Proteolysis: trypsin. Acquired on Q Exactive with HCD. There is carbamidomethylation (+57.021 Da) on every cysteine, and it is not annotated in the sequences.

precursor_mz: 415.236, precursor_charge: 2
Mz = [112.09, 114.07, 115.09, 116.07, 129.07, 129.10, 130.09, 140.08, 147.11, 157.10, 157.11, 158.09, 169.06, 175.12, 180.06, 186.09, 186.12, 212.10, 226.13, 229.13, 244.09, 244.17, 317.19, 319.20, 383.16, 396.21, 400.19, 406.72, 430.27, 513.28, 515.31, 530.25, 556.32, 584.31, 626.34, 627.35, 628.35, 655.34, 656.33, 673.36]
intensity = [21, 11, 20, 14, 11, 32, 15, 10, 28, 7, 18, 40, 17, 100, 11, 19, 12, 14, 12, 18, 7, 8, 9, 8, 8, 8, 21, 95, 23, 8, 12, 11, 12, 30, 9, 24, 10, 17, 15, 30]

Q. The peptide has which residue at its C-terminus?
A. Arginine, written R.

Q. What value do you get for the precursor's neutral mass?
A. (m/z − 1.00728) × 2 = 828.457 Da.

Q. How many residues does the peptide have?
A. It has 7 residues.

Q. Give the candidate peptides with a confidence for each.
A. RNELAAR (confidence 0.99)

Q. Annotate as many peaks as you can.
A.
R-NH3 immonium: 112.09
y1-H2O: 157.11
y1-NH3: 158.09
y1: 175.12
y2-NH3: 229.13
internal NE: 244.09
y3: 317.19
b3-NH3: 383.16
b3: 400.19
parent-NH3 2+: 406.72
y4: 430.27
b4: 513.28
a5: 556.32
b5: 584.31
a6: 627.35
b6: 655.34
y6-NH3: 656.33
y6: 673.36

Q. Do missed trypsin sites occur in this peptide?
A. 1 missed: after R1.

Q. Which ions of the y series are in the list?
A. y1, y3, y4 and y6.

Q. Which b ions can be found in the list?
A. b3, b4, b5 and b6.